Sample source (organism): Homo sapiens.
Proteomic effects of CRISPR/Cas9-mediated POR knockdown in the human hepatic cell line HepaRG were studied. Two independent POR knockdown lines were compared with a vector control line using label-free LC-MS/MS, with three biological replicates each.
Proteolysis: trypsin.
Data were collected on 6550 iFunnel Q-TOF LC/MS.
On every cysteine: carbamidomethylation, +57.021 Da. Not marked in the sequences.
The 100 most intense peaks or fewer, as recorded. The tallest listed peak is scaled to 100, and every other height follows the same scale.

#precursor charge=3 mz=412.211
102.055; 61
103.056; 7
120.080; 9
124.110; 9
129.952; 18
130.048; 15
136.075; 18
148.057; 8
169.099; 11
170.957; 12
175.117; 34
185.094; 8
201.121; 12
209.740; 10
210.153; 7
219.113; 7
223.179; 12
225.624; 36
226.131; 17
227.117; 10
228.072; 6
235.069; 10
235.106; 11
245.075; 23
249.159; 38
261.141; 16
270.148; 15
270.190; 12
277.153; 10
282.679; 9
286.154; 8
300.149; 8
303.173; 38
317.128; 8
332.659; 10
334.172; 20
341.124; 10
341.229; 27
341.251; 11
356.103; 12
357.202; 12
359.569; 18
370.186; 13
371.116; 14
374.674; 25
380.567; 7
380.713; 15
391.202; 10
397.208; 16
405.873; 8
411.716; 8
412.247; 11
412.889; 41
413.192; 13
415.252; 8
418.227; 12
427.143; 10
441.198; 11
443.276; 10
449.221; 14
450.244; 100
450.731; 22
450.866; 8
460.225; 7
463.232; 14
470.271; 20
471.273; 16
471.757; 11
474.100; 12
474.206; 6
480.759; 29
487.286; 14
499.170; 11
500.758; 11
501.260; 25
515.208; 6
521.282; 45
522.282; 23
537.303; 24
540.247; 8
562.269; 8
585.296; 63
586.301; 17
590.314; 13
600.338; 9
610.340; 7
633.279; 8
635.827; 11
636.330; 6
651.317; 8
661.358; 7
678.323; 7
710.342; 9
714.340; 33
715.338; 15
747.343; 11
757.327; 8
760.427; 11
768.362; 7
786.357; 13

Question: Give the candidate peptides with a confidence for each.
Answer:
1. RLAEDEAFQR [99%]

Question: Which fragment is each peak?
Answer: 102.055 imm(E), 120.080 imm(F), 175.117 y1, 225.624 y3^2, 261.141 y4^2, 270.190 b2, 286.154 y2-NH3, 303.173 y2, 341.229 b3, 450.244 y3, 470.271 b4, 474.206 y8-H2O^2, 521.282 y4, 522.282 y4 M+1, 585.296 b5, 586.301 b5 M+1, 714.340 b6, 715.338 b6 M+1, 747.343 y6-H2O, 768.362 b7-NH3

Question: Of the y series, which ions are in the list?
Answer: y1, y2, y3 and y4.

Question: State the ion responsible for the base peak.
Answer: m/z 450.244 is labelled y3, which refers to the last 3 residues (FQR), charge 1+.

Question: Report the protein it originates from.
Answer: Plectin (PLEC, Q15149), residues 2005 to 2014.